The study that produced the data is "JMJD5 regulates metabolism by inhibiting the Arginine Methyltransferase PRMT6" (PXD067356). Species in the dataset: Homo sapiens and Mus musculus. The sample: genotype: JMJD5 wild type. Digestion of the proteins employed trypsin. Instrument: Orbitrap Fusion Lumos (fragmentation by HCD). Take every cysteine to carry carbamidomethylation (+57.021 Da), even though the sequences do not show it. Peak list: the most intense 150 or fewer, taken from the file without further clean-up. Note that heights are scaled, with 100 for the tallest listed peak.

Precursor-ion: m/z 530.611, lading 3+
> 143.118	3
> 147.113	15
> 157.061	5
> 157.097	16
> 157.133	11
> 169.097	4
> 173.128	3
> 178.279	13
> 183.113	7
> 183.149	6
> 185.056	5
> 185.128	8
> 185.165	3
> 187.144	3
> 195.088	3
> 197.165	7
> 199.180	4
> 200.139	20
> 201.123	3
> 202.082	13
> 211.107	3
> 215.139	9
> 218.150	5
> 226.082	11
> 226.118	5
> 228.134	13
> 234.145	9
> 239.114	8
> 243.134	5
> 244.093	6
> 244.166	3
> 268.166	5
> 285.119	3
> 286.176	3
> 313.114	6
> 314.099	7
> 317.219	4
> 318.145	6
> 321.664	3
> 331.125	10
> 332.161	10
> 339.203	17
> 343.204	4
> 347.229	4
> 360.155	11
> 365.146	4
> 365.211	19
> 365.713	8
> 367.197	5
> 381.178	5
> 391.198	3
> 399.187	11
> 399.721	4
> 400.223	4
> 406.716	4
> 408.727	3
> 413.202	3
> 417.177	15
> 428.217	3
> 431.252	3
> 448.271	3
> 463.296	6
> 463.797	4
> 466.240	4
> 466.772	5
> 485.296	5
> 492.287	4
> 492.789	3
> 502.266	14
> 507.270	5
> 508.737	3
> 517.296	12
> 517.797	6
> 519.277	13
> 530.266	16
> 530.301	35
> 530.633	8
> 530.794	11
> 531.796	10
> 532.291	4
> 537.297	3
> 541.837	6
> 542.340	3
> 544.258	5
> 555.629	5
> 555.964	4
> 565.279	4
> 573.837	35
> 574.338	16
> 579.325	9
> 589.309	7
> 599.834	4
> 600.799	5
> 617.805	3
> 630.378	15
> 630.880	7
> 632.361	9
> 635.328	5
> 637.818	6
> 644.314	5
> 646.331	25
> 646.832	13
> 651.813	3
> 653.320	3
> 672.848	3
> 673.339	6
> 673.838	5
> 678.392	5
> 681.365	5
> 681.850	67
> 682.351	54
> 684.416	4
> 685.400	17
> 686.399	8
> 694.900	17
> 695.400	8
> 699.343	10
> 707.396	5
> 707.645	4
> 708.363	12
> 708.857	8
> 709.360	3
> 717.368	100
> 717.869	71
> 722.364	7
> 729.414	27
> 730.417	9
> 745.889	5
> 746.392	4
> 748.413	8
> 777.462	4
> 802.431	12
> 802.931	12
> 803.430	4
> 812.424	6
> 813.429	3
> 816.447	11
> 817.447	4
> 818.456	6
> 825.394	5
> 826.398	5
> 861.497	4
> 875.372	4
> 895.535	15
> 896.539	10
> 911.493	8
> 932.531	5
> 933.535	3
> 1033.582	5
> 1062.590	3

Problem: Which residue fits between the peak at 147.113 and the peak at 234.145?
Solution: The gap is 87.032, which matches serine (S), residue mass 87.032.

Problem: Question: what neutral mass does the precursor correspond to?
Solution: 1588.811 Da, found by subtracting 1.00728 from the m/z and multiplying the difference by 3.

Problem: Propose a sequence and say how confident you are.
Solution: (carb)-LAANDFFRHQLSK, fairly confident

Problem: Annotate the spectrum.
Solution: 717.368: y12^2+, 717.869: y12^2+ isotope, 681.850: y11^2+, 682.351: y11^2+ isotope, 646.331: y10^2+, 200.139: a2, 157.097: b1, 147.113: y1, 646.832: y10^2+ isotope, 228.134: b2, 708.363: y12-H2O^2+, 234.145: y2, 589.309: y9^2+, 722.364: b12^2+, 637.818: y10-NH3^2+, 673.339: y11-NH3^2+, 673.838: y11-NH3^2+ isotope, 347.229: y3, 466.240: HQLS internal, 672.848: y11-H2O^2+, 1062.590: y8

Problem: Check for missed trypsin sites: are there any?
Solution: Uncut after R8; total 1.

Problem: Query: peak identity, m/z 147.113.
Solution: mz=147.113; ion=y1; description=the last residue (K), charge 1+

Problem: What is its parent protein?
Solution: Mitochondrial glutamate carrier 1 (SLC25A22, Q9H936, Homo sapiens), residues 84 to 96 (not unique: other genes encoding it, 1).

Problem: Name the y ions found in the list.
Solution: y1, y2, y3, y8, y9, y10, y11 and y12.